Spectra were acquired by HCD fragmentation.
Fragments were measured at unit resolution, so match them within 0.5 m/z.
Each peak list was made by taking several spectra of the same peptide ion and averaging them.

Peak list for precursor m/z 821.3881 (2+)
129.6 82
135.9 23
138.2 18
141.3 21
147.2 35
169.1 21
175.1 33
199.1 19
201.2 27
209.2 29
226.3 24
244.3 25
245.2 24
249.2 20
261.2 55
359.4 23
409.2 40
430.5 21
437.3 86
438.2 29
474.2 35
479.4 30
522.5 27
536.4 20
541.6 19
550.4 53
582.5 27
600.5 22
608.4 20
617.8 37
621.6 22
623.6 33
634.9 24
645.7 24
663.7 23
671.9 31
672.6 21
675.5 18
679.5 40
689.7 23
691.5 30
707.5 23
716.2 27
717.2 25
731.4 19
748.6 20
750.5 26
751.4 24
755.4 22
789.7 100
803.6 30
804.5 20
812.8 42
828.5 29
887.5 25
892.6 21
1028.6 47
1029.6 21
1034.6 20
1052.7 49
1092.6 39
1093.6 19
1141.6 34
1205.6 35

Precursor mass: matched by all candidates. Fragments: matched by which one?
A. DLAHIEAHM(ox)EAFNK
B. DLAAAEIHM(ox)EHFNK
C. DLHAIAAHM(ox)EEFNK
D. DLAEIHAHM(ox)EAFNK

A fits best.

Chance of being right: 0.99
Explained peaks: 147.2: y1 +K | 261.2: y2 +N | 479.4: y4 +AF | 608.4: y5 +E | 755.4: y6 +M(ox) | 892.6: y7 +H | 1092.6: y9 +EA | 1205.6: y10 +I | 671.9: y11²⁺ +H | 707.5: y12²⁺ +A | 437.3: b4 | 550.4: b5 +I | 679.5: b6 +E | 750.5: b7 +A | 887.5: b8 +H | 1034.6: b9 +M(ox) | 582.5: b10²⁺ +E | 617.8: b11²⁺ +A | 691.5: b12²⁺ +F | 748.6: b13²⁺ +N | 244.3: y2-NH3 | 201.2: a2 | 812.8: p-H2O²⁺ | 438.2: b4+i | 1093.6: y9+i